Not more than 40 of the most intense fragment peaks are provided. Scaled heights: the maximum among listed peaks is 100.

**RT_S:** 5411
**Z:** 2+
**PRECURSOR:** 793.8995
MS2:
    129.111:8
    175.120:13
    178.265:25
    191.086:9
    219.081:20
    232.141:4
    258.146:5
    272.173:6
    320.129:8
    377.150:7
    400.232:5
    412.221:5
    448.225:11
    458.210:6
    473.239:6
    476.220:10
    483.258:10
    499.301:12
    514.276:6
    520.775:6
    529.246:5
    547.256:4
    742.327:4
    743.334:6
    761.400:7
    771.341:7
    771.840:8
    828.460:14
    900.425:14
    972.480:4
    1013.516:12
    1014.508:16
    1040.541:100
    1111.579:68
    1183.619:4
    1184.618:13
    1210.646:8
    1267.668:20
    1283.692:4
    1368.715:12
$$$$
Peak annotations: 175.120 -> y1, 191.086 -> a2, 219.081 -> b2, 258.146 -> internal TGV, 272.173 -> y2, 320.129 -> b3, 377.150 -> b4, 400.232 -> y3, 412.221 -> b5-64, 448.225 -> a5, 458.210 -> b5-18, 476.220 -> b5, 483.258 -> b6-64, 499.301 -> y4, 520.775 -> y9^2+, 529.246 -> b6-18, 547.256 -> b6, 828.460 -> y7, 1040.541 -> y9, 1111.579 -> y10, 1210.646 -> y11, 1267.668 -> y12, 1368.715 -> y13
ID: M[Oxidation]ATGVAPDTLDVQPR [99%]
PTMs: oxidation on M1
Theoretical neutral mass: 1585.7770 Da
Precursor error: +4.7 ppm
Bonds covered: 10 of 14
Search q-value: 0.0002
Stretches of unproven order: M1-A2, P7-D8, T9-D11

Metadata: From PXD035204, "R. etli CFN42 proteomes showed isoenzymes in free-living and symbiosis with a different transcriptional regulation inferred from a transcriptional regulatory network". Taxon: Rhizobium etli CFN 42. Cells lysed in urea/CHAPS, reduced, alkylated with IAA, ethanol-precipitated, lysines chemically acetylated, trypsin-digested, SDC removed; nano-LC-MS/MS on Orbitrap, MaxQuant label-free identification. Experimental condition: strain: CFN42; material: bacteroids from root nodules; setting: symbiosis with Phaseolus vulgaris; time: 18 days post-inoculation. Enzymatic digestion was performed using trypsin. Spectra from LTQ, fragmentation method HCD.